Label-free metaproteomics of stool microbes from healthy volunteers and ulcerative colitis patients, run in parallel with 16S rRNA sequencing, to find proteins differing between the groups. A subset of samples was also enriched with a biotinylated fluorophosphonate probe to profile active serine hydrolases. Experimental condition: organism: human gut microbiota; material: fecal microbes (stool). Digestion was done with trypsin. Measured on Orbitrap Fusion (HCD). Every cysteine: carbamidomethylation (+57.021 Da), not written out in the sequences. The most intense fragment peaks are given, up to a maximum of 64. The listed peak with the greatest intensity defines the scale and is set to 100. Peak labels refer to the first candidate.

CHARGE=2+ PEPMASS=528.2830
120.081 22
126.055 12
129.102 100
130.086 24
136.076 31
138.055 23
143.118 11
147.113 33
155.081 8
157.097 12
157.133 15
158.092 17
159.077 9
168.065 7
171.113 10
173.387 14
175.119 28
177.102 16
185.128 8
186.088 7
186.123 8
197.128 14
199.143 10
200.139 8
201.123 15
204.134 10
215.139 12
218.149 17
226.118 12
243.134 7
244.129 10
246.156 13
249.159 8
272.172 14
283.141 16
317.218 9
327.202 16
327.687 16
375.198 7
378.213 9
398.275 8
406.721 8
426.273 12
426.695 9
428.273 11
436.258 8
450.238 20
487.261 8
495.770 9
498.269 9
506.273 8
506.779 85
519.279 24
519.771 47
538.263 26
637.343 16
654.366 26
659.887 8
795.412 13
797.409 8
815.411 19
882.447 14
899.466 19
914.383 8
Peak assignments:
175.119  y1
272.172  y2
428.273  y3
654.366  y5
327.687  y5(2+)
378.213  y6(2+)
406.721  y7(2+)
899.466  y8
450.238  y8(2+)
157.097  b1
244.129  b2
158.092  y1-17
637.343  y5-17
795.412  y7-17
882.447  y8-17
226.118  b2-18
283.141  b3-18
129.102  a1
519.279  parent-18(2+)
519.771  parent-17(2+)
159.077  GT internal
First choice: [Carbamyl]-ISGTPERPR (90%)
Molecular formula: C43H74N16O15
Theoretical neutral mass: 1054.5520 Da
Mass error: -0.5 ppm
Bond coverage: 7 of 8
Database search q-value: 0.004